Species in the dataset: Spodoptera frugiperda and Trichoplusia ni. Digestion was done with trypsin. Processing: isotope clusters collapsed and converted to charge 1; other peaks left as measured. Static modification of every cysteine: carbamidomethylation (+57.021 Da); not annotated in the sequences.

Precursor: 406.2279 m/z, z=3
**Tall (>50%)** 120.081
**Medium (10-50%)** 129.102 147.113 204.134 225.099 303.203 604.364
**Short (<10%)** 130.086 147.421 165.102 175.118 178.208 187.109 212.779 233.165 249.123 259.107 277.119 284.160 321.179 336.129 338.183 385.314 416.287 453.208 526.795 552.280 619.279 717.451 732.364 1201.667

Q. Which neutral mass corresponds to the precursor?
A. Neutral mass = 3 × (m/z − 1.00728) = 1215.662 Da.

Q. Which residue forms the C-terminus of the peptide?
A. Lysine (K)

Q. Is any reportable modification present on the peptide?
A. Modifications to report: none.

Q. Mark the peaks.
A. immonium F 120.081 | y1-H2O 129.102 | y1-NH3 130.086 | y1 147.113 | y2-NH3 187.109 | y2 204.134 | int. SH 225.099 | b2-NH3 259.107 | y3 303.203 | int. SHL 338.183 | y4 416.287 | y10-NH3^2+ 526.795 | y6 604.364 | y7 717.451

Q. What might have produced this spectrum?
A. FQSHLSTLVGK (confident)

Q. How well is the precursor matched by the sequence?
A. Theoretical m/z = 406.2277, thus error = +0.6 ppm.

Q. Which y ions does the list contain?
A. y1, y2, y3, y4, y6 and y7.

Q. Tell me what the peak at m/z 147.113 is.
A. The peak at m/z 147.113 comes from y1, that is, the last residue (K), charge 1+.